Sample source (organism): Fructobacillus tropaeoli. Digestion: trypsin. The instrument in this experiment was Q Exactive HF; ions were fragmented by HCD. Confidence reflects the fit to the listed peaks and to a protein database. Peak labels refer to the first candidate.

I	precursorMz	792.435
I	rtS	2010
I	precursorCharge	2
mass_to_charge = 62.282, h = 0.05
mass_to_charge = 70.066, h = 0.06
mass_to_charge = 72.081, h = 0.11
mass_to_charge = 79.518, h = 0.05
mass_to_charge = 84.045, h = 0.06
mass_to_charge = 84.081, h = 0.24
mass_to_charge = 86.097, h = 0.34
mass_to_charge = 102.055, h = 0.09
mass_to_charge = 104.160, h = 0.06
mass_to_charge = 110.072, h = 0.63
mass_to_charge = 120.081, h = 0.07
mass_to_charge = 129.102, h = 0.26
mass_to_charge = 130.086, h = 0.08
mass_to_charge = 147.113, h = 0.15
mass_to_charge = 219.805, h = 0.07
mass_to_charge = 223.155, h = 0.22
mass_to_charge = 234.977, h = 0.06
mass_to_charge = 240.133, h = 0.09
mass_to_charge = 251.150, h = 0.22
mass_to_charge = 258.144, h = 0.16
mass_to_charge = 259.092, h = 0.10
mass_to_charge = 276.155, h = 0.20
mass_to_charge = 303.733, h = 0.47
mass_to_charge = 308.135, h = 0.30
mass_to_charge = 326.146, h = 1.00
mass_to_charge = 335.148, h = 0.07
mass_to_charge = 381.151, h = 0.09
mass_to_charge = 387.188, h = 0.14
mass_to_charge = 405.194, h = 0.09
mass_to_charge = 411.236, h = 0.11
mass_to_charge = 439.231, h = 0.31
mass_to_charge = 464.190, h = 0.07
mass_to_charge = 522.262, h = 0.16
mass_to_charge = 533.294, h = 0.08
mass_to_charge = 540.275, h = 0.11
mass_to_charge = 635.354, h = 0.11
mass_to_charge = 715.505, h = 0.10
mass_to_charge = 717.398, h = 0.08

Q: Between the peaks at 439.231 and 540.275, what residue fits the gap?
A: The distance between the peaks is 101.044, which fits the residue mass of threonine (T), 101.048.

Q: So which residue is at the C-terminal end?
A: Residue: lysine (K).

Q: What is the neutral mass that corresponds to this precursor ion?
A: From (m/z − 1.00728) × 2 we get 1582.855 Da.

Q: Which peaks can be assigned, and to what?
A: 147.113 y1+ +K, 276.155 y2+ +E, 405.194 y3+ +E, 533.294 y4+ +K, 326.146 b3+ +TSH, 439.231 b4+ +I, 540.275 b5+ +T, 129.102 y1-H2O+, 130.086 y1-NH3+, 258.144 y2-H2O+, 387.188 y3-H2O+, 308.135 b3-H2O+, 522.262 b5-H2O+, 635.354 b6-H2O+, 411.236 a4+, 223.155 internal HI-CO, 251.150 internal HI, 259.092 internal EE, 72.081 immonium V, 84.045 immonium E-H2O, 84.081 immonium K-NH3, 86.097 immonium L/I, 102.055 immonium E, 110.072 immonium H

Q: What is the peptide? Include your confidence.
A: TSHITIVVAEKEEK
Reliability: near certain, 99%
Not ruled out: -

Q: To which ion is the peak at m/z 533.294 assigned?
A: m/z 533.294 = y4+; the last 4 residues (KEEK), charge 1+.

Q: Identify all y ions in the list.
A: y1, y2, y3 and y4.